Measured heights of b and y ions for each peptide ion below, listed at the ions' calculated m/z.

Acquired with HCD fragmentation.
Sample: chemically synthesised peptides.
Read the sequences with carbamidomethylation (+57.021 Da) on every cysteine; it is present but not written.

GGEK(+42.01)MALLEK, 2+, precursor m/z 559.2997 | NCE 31
• picco 1003.5493: 600 = y8
• picco 874.5067: 4500 = y7
• picco 842.4440: 200 = b8
• picco 729.3600: 600 = b7
• picco 704.4011: 10000 = y6
• picco 616.2759: 400 = b6
• picco 573.3607: 6299 = y5
• picco 545.2388: 500 = b5
• picco 530.7890: 300 = y9(2+)
• picco 502.3235: 2400 = y4
• picco 437.7570: 2100 = y7(2+)
• picco 414.1983: 2200 = b4
• picco 389.2395: 3401 = y3
• picco 276.1554: 2700 = y2
• picco 244.0928: 1000 = b3
• picco 147.1128: 2400 = y1
• picco 115.0502: 1400 = b2

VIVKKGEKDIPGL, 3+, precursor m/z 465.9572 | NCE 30
• picco 1110.6881: 300 = b10
• picco 956.5411: 1500 = y9
• picco 828.4462: 1100 = y8
• picco 648.8979: 4299 = y12(2+)
• picco 642.3821: 700 = y6
• picco 632.8848: 3999 = b12(2+)
• picco 604.3741: 1000 = b11(2+)
• picco 592.3559: 10000 = y11(2+)
• picco 555.8477: 3501 = b10(2+)
• picco 542.8217: 2200 = y10(2+)
• picco 499.3057: 1300 = b9(2+)
• picco 478.7742: 1200 = y9(2+)
• picco 399.2602: 300 = y4
• picco 286.1761: 8301 = y3
• picco 213.1598: 4099 = b2
• picco 189.1234: 1100 = y2
• picco 132.1019: 2800 = y1

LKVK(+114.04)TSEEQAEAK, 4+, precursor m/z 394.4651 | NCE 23
• picco 900.5149: 900 = b7
• picco 771.4723: 400 = b6
• picco 684.4403: 600 = b5
• picco 675.3308: 500 = y6
• picco 583.3926: 800 = b4
• picco 579.3117: 1700 = b9(2+)
• picco 546.2882: 2500 = y5
• picco 515.2824: 4500 = b8(2+)
• picco 450.7611: 2300 = b7(2+)
• picco 445.2246: 200 = y11(3+)
• picco 418.2296: 10000 = y4
• picco 386.5435: 400 = b9(3+)
• picco 386.2398: 400 = b6(2+)
• picco 347.1925: 3201 = y3
• picco 343.8574: 1100 = b8(3+)
• picco 342.7238: 200 = b5(2+)
• picco 341.2547: 500 = b3
• picco 300.8431: 500 = b7(3+)
• picco 292.2000: 600 = b4(2+)
• picco 273.6477: 400 = y5(2+)
• picco 242.1863: 1801 = b2
• picco 218.1499: 4900 = y2
• picco 209.6185: 800 = y4(2+)
• picco 147.1128: 1400 = y1

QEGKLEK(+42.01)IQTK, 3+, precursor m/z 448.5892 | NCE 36
• picco 901.5353: 3601 = y7
• picco 788.4512: 3401 = y6
• picco 685.3515: 4600 = b6
• picco 659.4086: 5400 = y5
• picco 489.3031: 7700 = y4
• picco 443.2249: 700 = b4
• picco 376.2191: 5000 = y3
• picco 248.1605: 10000 = y2
• picco 147.1128: 6802 = y1

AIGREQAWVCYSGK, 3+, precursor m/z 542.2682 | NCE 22
• picco 1011.5370: 100 = b9
• picco 970.4451: 200 = y8
• picco 912.4686: 600 = b8
• picco 899.4080: 800 = y7
• picco 777.3801: 500 = y13(2+)
• picco 726.3893: 1500 = b7
• picco 720.8381: 10000 = y12(2+)
• picco 713.3287: 2900 = y6
• picco 655.3522: 400 = b6
• picco 614.2603: 2900 = y5
• picco 586.2875: 100 = b10(2+)
• picco 506.2722: 700 = b9(2+)
• picco 485.7262: 100 = y8(2+)
• picco 456.7379: 2000 = b8(2+)
• picco 454.2296: 500 = y4
• picco 450.2076: 1000 = y7(2+)
• picco 363.6983: 700 = b7(2+)
• picco 357.1680: 800 = y6(2+)
• picco 328.1797: 300 = b6(2+)
• picco 307.6338: 400 = y5(2+)
• picco 291.1663: 200 = y3
• picco 204.1343: 100 = y2
• picco 185.1284: 1300 = b2

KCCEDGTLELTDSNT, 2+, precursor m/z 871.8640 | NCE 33
• picco 1206.5129: 2963 = b10
• picco 1093.4288: 10000 = b9
• picco 964.3863: 5184 = b8
• picco 851.3022: 4445 = b7
• picco 693.2331: 4445 = b5
• picco 654.2839: 1358 = b11(2+)
• picco 650.2991: 988 = y6
• picco 578.2061: 1976 = b4
• picco 547.2181: 1605 = b9(2+)
• picco 537.2151: 1358 = y5
• picco 321.1405: 1605 = y3
• picco 289.1329: 1234 = b2
• picco 234.1084: 4198 = y2
• picco 120.0655: 864 = y1

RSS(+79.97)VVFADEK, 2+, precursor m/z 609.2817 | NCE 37
• picco 1071.4507: 400 = b9
• picco 942.4081: 2500 = b8
• picco 807.4247: 300 = y7
• picco 756.3440: 2400 = b6
• picco 708.3563: 800 = y6
• picco 609.2756: 9302 = b5
• picco 510.2072: 400 = b4
• picco 462.2195: 2700 = y4
• picco 411.1388: 600 = b3
• picco 391.1823: 3701 = y3
• picco 276.1554: 10000 = y2
• picco 244.1404: 2500 = b2
• picco 147.1128: 9302 = y1

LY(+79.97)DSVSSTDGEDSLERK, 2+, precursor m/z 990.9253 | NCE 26
• picco 1509.7028: 1200 = y14
• picco 1422.6707: 1400 = y13
• picco 1349.4780: 1500 = b12
• picco 1323.6023: 9302 = y12
• picco 1236.5702: 5400 = y11
• picco 1149.5382: 1801 = y10
• picco 1048.3871: 3701 = b9
• picco 933.4636: 10000 = y8
• picco 812.8685: 4900 = y15(2+)
• picco 755.3550: 5200 = y14(2+)
• picco 747.3995: 1500 = y6
• picco 658.2484: 3101 = b5
• picco 632.3726: 4500 = y5
• picco 559.1800: 4299 = b4
• picco 472.1479: 3999 = b3
• picco 303.2139: 1400 = y2

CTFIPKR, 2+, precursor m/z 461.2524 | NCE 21
• picco 761.4669: 1400 = y6
• picco 660.4191: 10000 = y5
• picco 522.2381: 2100 = b4
• picco 513.3508: 3401 = y4
• picco 409.1540: 4800 = b3
• picco 400.2667: 9800 = y3
• picco 381.2371: 800 = y6(2+)
• picco 330.7132: 900 = y5(2+)
• picco 262.0856: 5098 = b2
• picco 175.1190: 1300 = y1

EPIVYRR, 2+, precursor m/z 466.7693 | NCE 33
• picco 803.4886: 200 = y6
• picco 758.4196: 1300 = b6
• picco 706.4359: 700 = y5
• picco 593.3518: 1300 = y4
• picco 494.2834: 700 = y3
• picco 402.2480: 10000 = y6(2+)
• picco 353.7216: 500 = y5(2+)
• picco 331.2201: 200 = y2
• picco 297.1795: 400 = y4(2+)
• picco 227.1026: 400 = b2
• picco 175.1190: 6699 = y1

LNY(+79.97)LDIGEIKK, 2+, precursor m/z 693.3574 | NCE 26
• picco 1272.6235: 1100 = y10
• picco 1239.6021: 500 = b10
• picco 1158.5806: 5200 = y9
• picco 1111.5071: 1300 = b9
• picco 998.4230: 2000 = b8
• picco 915.5510: 4700 = y8
• picco 869.3804: 200 = b7
• picco 812.3590: 1600 = b6
• picco 802.4669: 5498 = y7
• picco 699.2750: 6099 = b5
• picco 687.4399: 6499 = y6
• picco 636.8154: 10000 = y10(2+)
• picco 584.2480: 2000 = b4
• picco 579.7939: 3301 = y9(2+)
• picco 574.3559: 6001 = y5
• picco 517.3344: 600 = y4
• picco 471.1639: 7100 = b3
• picco 388.2918: 1899 = y3
• picco 275.2078: 2100 = y2
• picco 228.1343: 3201 = b2
• picco 147.1128: 2400 = y1

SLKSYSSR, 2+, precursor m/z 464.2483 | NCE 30
• picco 727.3734: 5000 = y6
• picco 599.2784: 10000 = y5
• picco 512.2463: 2300 = y4
• picco 420.7323: 600 = y7(2+)
• picco 416.2504: 400 = b4
• picco 364.1903: 4700 = y6(2+)
• picco 349.1830: 700 = y3
• picco 329.2183: 200 = b3
• picco 262.1510: 100 = y2
• picco 201.1234: 800 = b2
• picco 175.1190: 700 = y1

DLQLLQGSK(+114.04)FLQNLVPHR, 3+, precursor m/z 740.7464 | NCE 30
• picco 1509.8285: 200 = y12
• picco 1244.6633: 100 = b10
• picco 1123.6371: 600 = y9
• picco 1097.5950: 100 = b9
• picco 996.5605: 400 = y16(2+)
• picco 976.5687: 700 = y8
• picco 932.5312: 1300 = y15(2+)
• picco 875.9892: 2100 = y14(2+)
• picco 863.4846: 1500 = y7
• picco 856.9702: 100 = b14(2+)
• picco 819.4471: 1400 = y13(2+)
• picco 800.4281: 100 = b13(2+)
• picco 768.4250: 100 = b7
• picco 755.4178: 1500 = y12(2+)
• picco 735.4260: 1899 = y6
• picco 726.9072: 300 = y11(2+)
• picco 711.4036: 300 = b6
• picco 683.3911: 200 = y10(2+)
• picco 621.3831: 900 = y5
• picco 583.3450: 800 = b5
• picco 508.2990: 2200 = y4
• picco 488.7880: 100 = y8(2+)
• picco 470.2609: 2500 = b4
• picco 432.2459: 200 = y7(2+)
• picco 409.2306: 10000 = y3
• picco 357.1768: 4099 = b3
• picco 312.1779: 300 = y2
• picco 229.1183: 1600 = b2
• picco 175.1190: 800 = y1

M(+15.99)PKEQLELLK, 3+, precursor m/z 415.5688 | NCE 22
• picco 985.5023: 400 = b8
• picco 872.4182: 400 = b7
• picco 630.2916: 1899 = b5
• picco 615.4076: 2500 = y5
• picco 549.3319: 10000 = y9(2+)
• picco 502.3235: 7402 = y4
• picco 500.8055: 1100 = y8(2+)
• picco 493.2548: 1200 = b8(2+)
• picco 436.7128: 1300 = b7(2+)
• picco 373.2809: 4600 = y3
• picco 372.1915: 900 = b6(2+)
• picco 315.6494: 700 = b5(2+)
• picco 308.2074: 700 = y5(2+)
• picco 260.1969: 1600 = y2
• picco 251.6654: 200 = y4(2+)
• picco 251.6201: 100 = b4(2+)
• picco 245.0954: 100 = b2
• picco 187.1441: 400 = y3(2+)
• picco 147.1128: 2500 = y1